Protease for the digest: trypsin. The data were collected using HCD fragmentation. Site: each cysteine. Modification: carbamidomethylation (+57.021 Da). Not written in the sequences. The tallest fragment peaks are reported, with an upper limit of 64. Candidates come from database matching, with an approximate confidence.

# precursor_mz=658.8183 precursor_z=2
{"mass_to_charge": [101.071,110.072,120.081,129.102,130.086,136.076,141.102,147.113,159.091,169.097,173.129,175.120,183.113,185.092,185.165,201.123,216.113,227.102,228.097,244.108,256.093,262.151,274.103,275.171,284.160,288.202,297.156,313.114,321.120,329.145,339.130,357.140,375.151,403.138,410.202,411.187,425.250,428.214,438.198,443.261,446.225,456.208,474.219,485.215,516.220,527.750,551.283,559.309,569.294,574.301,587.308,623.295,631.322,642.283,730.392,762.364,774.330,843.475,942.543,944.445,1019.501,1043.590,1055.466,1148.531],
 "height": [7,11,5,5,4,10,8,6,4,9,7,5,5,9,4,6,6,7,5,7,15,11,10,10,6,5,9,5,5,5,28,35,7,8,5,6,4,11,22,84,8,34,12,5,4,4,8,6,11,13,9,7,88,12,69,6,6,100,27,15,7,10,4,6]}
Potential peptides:
1) APEGSIFVLHSC: moderate
Peak identities:
403.14  y(3)
516.22  y(4)
762.36  y(6)
1019.50  y(9)
1148.53  y(10)
623.30  y(11)^2
169.10  b(2)
141.10  a(2)
110.07  imm(H)
120.08  imm(F)